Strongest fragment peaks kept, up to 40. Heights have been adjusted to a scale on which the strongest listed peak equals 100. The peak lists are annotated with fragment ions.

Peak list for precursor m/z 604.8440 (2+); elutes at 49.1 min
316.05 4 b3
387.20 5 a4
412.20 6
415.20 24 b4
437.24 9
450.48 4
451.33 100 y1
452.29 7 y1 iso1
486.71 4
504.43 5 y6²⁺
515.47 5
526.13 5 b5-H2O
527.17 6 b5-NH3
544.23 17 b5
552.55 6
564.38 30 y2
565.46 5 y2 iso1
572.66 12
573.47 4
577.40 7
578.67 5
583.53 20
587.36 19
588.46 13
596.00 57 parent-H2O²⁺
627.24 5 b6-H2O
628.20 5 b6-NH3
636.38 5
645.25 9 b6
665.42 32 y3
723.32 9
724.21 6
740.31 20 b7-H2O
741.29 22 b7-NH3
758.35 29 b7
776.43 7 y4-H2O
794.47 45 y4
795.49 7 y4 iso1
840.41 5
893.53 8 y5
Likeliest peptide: NSNVETLK[TMTpro] (99%)
Molecular formula: C45[13C]7H90N12[15N]2O18
Calculated monoisotopic mass: 1207.6733 Da
Intensity explained: 76%
Bonds covered: 6 of 7
Source protein: DNA repair protein RAD50 (RAD50, Q92878)
Organism: Homo sapiens
Measured neutral mass: 1207.673 Da
Residues the ladder does not order: N1-S2

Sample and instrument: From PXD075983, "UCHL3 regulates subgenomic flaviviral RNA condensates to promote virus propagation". The biological source of the sample is Homo sapiens. Sample conditions: strain: HEK293; material: streptavidin pulldown of cell lysate; extract: biotinylated proteins (BASU proximity labelling, streptavidin enrichment); mixed conditions: ZIKV sfRNA-BoxB or control RNA motif, Zika virus or mock infection. Digested with trypsin. Peptides were fragmented with CID and the spectra were recorded on Q Exactive HF. The fragment scans are low resolution (about ±0.5 m/z).